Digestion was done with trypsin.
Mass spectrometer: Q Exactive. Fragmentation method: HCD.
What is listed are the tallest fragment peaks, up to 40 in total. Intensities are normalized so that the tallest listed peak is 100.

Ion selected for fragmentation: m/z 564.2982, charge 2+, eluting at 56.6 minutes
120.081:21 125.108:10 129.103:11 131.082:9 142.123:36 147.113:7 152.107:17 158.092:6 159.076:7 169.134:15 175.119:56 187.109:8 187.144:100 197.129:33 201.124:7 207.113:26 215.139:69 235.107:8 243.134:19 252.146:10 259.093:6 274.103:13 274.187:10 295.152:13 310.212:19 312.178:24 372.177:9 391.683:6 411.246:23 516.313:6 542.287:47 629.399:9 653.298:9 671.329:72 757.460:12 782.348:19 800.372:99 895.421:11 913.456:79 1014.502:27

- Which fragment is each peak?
  175.119: y1+; 312.178: y2+; 411.246: y3+; 542.287: y4+; 671.329: y5+; 800.372: y6+; 913.456: y7+; 1014.502: y8+; 215.139: b2+; 158.092: y1-NH3+; 295.152: y2-NH3+; 391.683: y6-H2O++; 197.129: b2-H2O+; 310.212: b3-H2O+; 187.144: a2+; 243.134: int IE; 259.093: int EE; 372.177: int IEE

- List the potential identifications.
  1) LTIEEMVHR: 0.99

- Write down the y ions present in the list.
  y1, y2, y3, y4, y5, y6, y7 and y8.

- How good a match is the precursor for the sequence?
  Referenced to the computed m/z of 564.2975, the error is +1.2 ppm.

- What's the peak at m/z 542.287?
  At m/z 542.287 the ion is y4+, which denotes the last 4 residues (MVHR), charge 1+.